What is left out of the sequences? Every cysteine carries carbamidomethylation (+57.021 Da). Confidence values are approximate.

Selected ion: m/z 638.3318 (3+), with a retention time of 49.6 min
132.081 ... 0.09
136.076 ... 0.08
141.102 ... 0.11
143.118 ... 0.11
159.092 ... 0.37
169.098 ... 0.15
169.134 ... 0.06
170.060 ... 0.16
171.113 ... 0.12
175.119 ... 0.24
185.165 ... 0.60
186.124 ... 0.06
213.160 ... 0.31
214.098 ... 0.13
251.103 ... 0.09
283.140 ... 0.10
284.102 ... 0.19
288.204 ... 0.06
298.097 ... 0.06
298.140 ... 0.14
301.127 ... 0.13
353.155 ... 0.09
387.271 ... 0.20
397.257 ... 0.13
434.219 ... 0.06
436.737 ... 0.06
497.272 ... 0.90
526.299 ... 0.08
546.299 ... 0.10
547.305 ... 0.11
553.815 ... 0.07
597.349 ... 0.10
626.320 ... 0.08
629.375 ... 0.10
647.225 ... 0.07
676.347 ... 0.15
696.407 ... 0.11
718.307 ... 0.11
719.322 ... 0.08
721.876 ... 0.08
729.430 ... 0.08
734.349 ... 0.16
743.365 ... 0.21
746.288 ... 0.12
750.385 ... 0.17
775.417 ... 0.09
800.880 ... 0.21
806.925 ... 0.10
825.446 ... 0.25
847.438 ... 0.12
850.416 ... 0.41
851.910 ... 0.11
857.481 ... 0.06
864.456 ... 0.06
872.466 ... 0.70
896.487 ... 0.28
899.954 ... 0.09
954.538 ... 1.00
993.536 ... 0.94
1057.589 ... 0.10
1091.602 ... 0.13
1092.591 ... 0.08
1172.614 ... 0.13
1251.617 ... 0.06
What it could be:
* WNLGNGVDGKPVELVCR, confident, 99%
Mods: only the fixed ones; Mass error: +5.8 ppm; Bond coverage: 11 of 16; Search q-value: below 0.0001; Precursor neutral mass: 1911.974 Da; Residues the ladder does not order: W1-N2, N5-V7, G9-K10, V15-C16
Fragment ions:
ion	m/z
y7	872.466
imm W	159.092
y1	175.119
b2-17	284.102
y14^2	750.385
y5	676.347
y10	1172.614
b2	301.127
y4	547.305
y15^2	806.925
y9	1057.589
y6	775.417
y13^2	721.876
y3	434.219
y7^2	436.737
Probably mixed in: GLIPAEVAEHLK, charge 2, m/z 638.87; its peaks: b2 171.113, y3 397.257, y4 526.299, y6 696.407, y7 825.446, y8 896.487, y9 993.536

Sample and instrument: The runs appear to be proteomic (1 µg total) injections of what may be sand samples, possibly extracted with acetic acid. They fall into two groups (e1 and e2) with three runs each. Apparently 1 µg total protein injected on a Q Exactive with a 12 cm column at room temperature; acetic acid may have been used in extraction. The digestion used trypsin. These are HCD spectra.